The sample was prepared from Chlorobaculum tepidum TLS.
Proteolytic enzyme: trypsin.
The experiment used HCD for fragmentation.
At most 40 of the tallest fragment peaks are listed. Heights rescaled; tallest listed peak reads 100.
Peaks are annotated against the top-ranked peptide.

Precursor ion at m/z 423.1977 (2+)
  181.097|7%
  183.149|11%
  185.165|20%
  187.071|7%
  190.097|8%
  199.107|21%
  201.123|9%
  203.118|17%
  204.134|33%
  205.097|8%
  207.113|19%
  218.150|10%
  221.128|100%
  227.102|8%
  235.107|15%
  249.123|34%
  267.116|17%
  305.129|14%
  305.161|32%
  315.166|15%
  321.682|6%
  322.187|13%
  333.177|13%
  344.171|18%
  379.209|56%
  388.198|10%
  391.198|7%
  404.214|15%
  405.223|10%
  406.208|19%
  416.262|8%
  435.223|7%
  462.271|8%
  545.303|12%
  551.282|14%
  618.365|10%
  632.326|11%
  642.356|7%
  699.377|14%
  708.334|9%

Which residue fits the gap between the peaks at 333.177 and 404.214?
It works out to 71.037, which fits alanine (A) (residue mass 71.037).

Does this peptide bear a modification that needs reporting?
Yes: oxidation on M1.

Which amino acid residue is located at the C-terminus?
Lysine [K].

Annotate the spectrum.
204.134 (y2+); 333.177 (y3+); 404.214 (y4+); 551.282 (y5+); 315.166 (y3-H2O+); 267.116 (a2+); 391.198 (parent-CH4SO++)

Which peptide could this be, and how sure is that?
1. M[Oxidation]FFAEGK (99%)
Looks chimeric with: FGPEQIR, charge 2, m/z 423.73; its peaks: 205.097 (b2+); 416.262 (y3+); 545.303 (y4+); 642.356 (y5+); 699.377 (y6+)